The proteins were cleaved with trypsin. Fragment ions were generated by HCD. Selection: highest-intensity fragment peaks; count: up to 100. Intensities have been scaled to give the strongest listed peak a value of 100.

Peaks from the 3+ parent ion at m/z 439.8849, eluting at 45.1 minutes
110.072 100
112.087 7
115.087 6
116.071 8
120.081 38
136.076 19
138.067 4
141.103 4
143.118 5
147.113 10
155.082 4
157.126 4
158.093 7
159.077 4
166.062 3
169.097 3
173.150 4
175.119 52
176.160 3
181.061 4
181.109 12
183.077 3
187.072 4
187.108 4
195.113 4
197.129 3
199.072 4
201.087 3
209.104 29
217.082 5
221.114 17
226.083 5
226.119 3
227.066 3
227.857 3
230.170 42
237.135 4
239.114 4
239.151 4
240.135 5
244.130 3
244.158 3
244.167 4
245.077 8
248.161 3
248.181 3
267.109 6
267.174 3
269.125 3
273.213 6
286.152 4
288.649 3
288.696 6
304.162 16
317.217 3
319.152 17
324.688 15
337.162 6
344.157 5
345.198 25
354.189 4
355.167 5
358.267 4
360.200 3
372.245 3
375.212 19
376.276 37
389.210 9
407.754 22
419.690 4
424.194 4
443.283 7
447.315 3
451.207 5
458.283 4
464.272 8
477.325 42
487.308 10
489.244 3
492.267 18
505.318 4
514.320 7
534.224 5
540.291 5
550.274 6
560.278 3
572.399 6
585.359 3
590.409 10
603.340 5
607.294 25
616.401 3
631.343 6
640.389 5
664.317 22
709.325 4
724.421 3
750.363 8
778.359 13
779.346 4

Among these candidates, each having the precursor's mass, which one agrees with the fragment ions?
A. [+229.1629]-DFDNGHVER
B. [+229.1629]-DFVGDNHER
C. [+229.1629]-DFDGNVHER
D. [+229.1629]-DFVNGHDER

C fits best.

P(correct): 0.99
Labelled peaks: 110.072: H immonium | 112.087: R-NH3 immonium | 120.081: F immonium | 158.093: y1-NH3 | 175.119: y1 | 221.114: y3++ | 230.170: tag ion | 286.152: y2-H2O | 304.162: y2 | 345.198: b1 | 424.194: y3-NH3 | 464.272: a2 | 492.267: b2 | 540.291: y4 | 607.294: b3 | 664.317: b4 | 750.363: a5 | 778.359: b5